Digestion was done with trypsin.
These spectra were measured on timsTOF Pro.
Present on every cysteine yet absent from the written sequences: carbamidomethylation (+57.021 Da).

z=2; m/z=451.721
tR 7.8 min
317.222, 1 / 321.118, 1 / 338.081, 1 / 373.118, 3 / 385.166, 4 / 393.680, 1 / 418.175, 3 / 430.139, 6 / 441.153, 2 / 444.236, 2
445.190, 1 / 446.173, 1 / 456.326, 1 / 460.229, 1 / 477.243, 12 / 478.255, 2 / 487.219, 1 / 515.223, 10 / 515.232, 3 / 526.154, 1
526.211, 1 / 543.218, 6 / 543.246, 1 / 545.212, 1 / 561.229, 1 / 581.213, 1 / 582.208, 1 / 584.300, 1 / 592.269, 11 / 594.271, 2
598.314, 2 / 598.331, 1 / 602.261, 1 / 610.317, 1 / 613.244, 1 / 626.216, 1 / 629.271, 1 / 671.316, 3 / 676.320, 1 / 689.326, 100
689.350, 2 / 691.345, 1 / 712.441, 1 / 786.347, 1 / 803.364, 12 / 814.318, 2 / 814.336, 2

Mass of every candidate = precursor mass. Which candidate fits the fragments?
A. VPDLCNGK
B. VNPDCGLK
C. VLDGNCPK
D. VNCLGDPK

B

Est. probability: 99%
What each peak is: 689.326 [y6], 477.243 [y4], 803.364 [y7], 592.269 [y5], 543.218 [int. PDCGL], 671.316 [y6-H2O], 786.347 [y7-NH3], 317.222 [y3], 626.216 [b6-NH3], 393.680 [y7-NH3^2], 460.229 [y4-NH3]